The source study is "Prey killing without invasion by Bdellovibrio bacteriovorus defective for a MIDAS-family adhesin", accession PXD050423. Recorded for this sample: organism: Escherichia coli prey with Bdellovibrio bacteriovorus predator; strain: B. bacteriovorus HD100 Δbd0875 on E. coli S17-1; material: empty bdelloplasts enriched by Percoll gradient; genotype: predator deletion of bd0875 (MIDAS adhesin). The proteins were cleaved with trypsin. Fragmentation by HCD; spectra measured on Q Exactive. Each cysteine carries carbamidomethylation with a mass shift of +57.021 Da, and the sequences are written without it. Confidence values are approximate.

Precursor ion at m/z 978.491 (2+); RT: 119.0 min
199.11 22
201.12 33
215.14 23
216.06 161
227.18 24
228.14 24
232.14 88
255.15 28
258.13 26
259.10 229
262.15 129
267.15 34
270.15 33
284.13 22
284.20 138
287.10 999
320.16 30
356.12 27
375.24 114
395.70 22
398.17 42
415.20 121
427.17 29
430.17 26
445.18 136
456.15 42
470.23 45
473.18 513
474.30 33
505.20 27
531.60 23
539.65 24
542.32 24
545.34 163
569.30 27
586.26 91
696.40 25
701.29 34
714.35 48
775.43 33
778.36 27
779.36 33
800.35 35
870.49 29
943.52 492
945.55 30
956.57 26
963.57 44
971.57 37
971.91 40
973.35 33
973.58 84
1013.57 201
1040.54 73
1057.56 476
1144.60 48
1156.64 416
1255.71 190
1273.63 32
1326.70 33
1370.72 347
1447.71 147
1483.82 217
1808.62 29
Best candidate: (carb)-GDAWIDVVNPATEAVISR
ID confidence: 85%
PTMs: carbamylation on the N-terminus; Formula: C85H134N24O29; Theoretical neutral mass: 1954.9749 Da; Matched intensity: 78%; Bond coverage: 13 of 17
Matched peaks:
  201.12 internal IS
  216.06 b2
  258.13 internal AW
  259.10 a3
  262.15 y2
  270.15 internal PAT
  284.20 internal AVI
  287.10 b3
  375.24 y3
  415.20 internal WID
  445.18 a4
  470.23 internal PATEA
  473.18 b4
  474.30 y4
  545.34 y5
  569.30 internal PATEAV
  586.26 b5
  701.29 b6
  775.43 y7
  800.35 b7
  943.52 y9
  1040.54 y10-NH3
  1057.56 y10
  1156.64 y11
  1255.71 y12
  1370.72 y13
  1483.82 y14